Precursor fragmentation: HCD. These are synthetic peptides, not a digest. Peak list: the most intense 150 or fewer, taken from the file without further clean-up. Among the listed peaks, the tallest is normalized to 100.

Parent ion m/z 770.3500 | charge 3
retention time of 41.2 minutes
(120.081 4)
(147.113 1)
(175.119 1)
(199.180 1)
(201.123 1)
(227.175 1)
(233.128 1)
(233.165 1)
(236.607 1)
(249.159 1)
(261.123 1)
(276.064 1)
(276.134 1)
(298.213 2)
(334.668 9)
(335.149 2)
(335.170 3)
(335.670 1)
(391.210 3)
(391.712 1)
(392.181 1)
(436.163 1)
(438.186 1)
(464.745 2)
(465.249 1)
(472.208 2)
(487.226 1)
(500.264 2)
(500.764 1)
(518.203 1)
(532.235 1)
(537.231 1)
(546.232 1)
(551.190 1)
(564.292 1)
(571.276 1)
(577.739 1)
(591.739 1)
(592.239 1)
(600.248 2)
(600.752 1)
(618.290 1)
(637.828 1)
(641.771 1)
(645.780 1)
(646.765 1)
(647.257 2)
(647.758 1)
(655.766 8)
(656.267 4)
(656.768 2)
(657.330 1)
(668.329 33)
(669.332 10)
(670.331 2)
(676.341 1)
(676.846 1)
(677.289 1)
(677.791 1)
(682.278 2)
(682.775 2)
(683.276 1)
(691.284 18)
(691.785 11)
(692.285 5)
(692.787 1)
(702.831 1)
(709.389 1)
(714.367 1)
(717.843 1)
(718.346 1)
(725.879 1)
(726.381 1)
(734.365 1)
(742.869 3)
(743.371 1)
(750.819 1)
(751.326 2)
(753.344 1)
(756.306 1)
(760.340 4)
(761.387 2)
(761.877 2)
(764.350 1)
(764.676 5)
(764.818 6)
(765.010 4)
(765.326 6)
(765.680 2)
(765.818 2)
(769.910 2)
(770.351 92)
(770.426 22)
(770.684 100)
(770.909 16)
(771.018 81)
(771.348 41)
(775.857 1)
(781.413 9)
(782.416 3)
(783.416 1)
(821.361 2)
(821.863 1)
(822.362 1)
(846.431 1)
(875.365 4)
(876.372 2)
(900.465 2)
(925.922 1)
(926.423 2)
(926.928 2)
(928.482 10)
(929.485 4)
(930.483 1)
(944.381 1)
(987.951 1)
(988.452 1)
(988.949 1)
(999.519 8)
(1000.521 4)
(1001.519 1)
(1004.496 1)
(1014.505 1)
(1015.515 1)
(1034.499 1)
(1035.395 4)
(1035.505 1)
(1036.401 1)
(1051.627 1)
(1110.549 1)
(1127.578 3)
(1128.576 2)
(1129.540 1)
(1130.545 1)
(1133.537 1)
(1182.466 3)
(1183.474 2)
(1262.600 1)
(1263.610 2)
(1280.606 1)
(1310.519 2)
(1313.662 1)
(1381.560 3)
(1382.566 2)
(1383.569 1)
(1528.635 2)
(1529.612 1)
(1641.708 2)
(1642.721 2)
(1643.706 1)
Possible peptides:
1) RDSQC(cam)IDC(cam)FQAFLPVHC(cam)R: 99%
Calculated mass: 2308.0300 Da
Error: -0.8 ppm
Bonds covered: 14 of 17
Precursor neutral mass: 2308.028 Da
Stretches of unproven order: R1-Q4
What each peak is:
770.68,prec+++ isotope
770.35,prec+++
771.02,prec+++ 2nd isotope
771.35,prec+++ 3rd isotope
668.33,y5
691.28,b11++
691.79,b11++ isotope
669.33,y5 isotope
928.48,y7
334.67,y5++
781.41,y6
999.52,y8
655.77,b10++
764.82,b12++
765.33,b12++ isotope
764.68,prec-NH3+++
692.29,b11++ 2nd isotope
765.01,prec-NH3+++ isotope
1000.52,y8 isotope
120.08,immonium F
760.34,b6
875.37,b7
1035.40,b8
929.49,y7 isotope
656.27,b10++ isotope
335.17,y5++ isotope
782.42,y6 isotope
1182.47,b9
1127.58,y9
391.21,y6++
1381.56,b11
472.21,y3
464.75,y7++
670.33,y5 2nd isotope
647.26,b5
682.28,b11-H2O++
500.26,y8++
821.36,b13++
1528.64,b12
1183.47,b9 isotope
1641.71,b13
1382.57,b11 isotope
656.77,b10++ 2nd isotope
682.78,b11-H2O++ isotope
1642.72,b13 isotope
335.15,y2
1128.58,y9 isotope
1310.52,b10
876.37,b7 isotope
1036.40,b8 isotope
591.74,b9++
487.23,b4
518.20,b8++
756.31,b12-NH3++
692.79,b11++ 3rd isotope
564.29,y9++
717.84,y11++
718.35,y11++ isotope
465.25,y7++ isotope
276.13,internal FQ
391.71,y6++ isotope
236.61,y3++
1001.52,y8 2nd isotope
821.86,b13++ isotope
500.76,y8++ isotope
438.19,b7++
987.95,b16++
988.95,b16++ 2nd isotope
930.48,y7 2nd isotope
276.06,internal DC(cam)
637.83,y10++
988.45,b16++ isotope
646.77,b10-H2O++
683.28,b11-H2O++ 2nd isotope
1110.55,y9-NH3
335.67,y5++ 2nd isotope
436.16,internal C(cam)FQ
551.19,internal DC(cam)FQ
175.12,y1
1383.57,b11 2nd isotope
571.28,y4
822.36,b13++ 2nd isotope
783.42,y6 2nd isotope
592.24,b9++ isotope
764.35,prec-H2O+++